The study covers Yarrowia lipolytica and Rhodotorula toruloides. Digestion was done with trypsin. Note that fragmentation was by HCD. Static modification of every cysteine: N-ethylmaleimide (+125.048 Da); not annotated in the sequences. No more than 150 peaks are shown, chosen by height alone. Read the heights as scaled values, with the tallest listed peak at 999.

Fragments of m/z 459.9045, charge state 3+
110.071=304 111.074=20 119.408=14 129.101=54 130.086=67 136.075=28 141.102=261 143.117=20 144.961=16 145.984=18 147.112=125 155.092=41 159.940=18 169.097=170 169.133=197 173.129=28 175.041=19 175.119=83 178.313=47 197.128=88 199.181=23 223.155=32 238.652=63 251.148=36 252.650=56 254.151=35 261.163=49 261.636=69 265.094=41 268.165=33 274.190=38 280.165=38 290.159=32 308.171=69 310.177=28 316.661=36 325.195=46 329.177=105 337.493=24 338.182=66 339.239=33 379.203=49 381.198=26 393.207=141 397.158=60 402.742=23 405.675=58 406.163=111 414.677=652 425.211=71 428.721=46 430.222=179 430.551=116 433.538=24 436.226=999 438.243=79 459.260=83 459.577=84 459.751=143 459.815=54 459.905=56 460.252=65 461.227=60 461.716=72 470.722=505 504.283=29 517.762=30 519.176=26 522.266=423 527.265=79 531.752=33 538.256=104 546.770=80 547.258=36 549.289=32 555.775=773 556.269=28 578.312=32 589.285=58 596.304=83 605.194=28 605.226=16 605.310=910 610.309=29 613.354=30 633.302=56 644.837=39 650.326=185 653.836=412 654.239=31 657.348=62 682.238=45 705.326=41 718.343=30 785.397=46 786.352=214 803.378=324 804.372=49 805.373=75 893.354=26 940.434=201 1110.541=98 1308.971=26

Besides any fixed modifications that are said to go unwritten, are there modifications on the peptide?
Yes. To report: oxidation on H7.

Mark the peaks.
y1 (175.119); y2 (338.182); y3 (425.211); y4 (522.266); y4²⁺ (261.636); y5 (650.326); y6 (803.378); y7 (940.434); y7²⁺ (470.722); y8²⁺ (527.265); y9 (1110.541); y9²⁺ (555.775); y10²⁺ (605.310); y11²⁺ (653.836); y11³⁺ (436.226); b2 (169.097); b3 (268.165); b8²⁺ (428.721); y5-NH3 (633.302); y5-H2O²⁺ (316.661); y6-NH3 (786.352); y7-H2O²⁺ (461.716); y9-H2O²⁺ (546.770); y9-NH3²⁺ (547.258); y10-H2O²⁺ (596.304); a2 (141.102); p³⁺ (459.905); internal PV-CO (169.133); internal PV (197.128); internal LH-CO (223.155); internal LH (251.148); internal PVG (254.151); internal GLH (308.171); internal GLHH[Oxidation] (461.227); internal PVGLHH[Oxidation] (657.348); H immonium (110.071); Y immonium (136.075); H immonium M+1 (111.074)

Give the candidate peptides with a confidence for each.
APVGLHH[Oxidation]QPSYR
Estimated probability: 0.90
Close rivals: none